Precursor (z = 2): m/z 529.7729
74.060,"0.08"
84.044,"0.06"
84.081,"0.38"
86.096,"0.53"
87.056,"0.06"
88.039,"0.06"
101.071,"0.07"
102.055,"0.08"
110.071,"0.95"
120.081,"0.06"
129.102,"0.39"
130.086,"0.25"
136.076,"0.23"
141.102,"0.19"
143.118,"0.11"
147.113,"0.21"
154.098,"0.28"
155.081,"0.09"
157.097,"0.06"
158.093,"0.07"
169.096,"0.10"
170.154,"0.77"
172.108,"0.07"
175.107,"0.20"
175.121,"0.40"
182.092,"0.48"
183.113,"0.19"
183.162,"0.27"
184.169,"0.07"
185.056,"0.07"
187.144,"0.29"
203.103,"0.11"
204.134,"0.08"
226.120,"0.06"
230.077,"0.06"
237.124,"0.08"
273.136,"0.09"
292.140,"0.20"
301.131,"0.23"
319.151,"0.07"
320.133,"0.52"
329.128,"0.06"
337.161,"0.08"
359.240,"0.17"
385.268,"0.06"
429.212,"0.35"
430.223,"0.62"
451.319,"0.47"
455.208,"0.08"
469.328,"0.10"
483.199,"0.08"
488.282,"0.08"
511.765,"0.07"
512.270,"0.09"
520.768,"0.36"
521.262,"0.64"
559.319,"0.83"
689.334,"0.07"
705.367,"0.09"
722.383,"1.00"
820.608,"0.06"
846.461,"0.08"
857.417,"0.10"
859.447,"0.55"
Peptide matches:
* QAHYAEALR - 0.99
Modifications: none
Elemental formula: C46H71N15O14
Precursor error: +0.7 ppm
Explained intensity: 56%
Bonds covered: 6 of 8
Peak labels:
74.060,"0.08" "none"
84.044,"0.06" "imm. E-H2O"
84.081,"0.38" "none"
86.096,"0.53" "imm. L/I"
87.056,"0.06" "none"
88.039,"0.06" "none"
101.071,"0.07" "a1"
102.055,"0.08" "imm. E"
110.071,"0.95" "imm. H"
120.081,"0.06" "none"
129.102,"0.39" "none"
130.086,"0.25" "none"
136.076,"0.23" "imm. Y"
141.102,"0.19" "none"
143.118,"0.11" "none"
147.113,"0.21" "none"
154.098,"0.28" "none"
155.081,"0.09" "none"
157.097,"0.06" "none"
158.093,"0.07" "y1-NH3"
169.096,"0.10" "none"
170.154,"0.77" "none"
172.108,"0.07" "a2"
175.107,"0.20" "none"
175.121,"0.40" "y1"
182.092,"0.48" "b2-H2O"
183.113,"0.19" "none"
183.162,"0.27" "none"
184.169,"0.07" "none"
185.056,"0.07" "none"
187.144,"0.29" "none"
203.103,"0.11" "none"
204.134,"0.08" "none"
226.120,"0.06" "none"
230.077,"0.06" "none"
237.124,"0.08" "none"
273.136,"0.09" "int(HY-CO)"
292.140,"0.20" "none"
301.131,"0.23" "int(HY)"
319.151,"0.07" "b3-H2O"
320.133,"0.52" "b3-NH3"
329.128,"0.06" "none"
337.161,"0.08" "b3"
359.240,"0.17" "y3"
385.268,"0.06" "none"
429.212,"0.35" "none"
430.223,"0.62" "y7^2+"
451.319,"0.47" "none"
455.208,"0.08" "none"
469.328,"0.10" "none"
483.199,"0.08" "b4-NH3"
488.282,"0.08" "y4"
511.765,"0.07" "none"
512.270,"0.09" "none"
520.768,"0.36" "p-H2O^2+"
521.262,"0.64" "p-NH3^2+"
559.319,"0.83" "y5"
689.334,"0.07" "none"
705.367,"0.09" "none"
722.383,"1.00" "y6"
820.608,"0.06" "none"
846.461,"0.08" "none"
857.417,"0.10" "none"
859.447,"0.55" "y7"

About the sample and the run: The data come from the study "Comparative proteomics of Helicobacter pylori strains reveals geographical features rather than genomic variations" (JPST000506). Sample conditions: organism: Helicobacter pylori. Enzymatic digestion was performed using trypsin.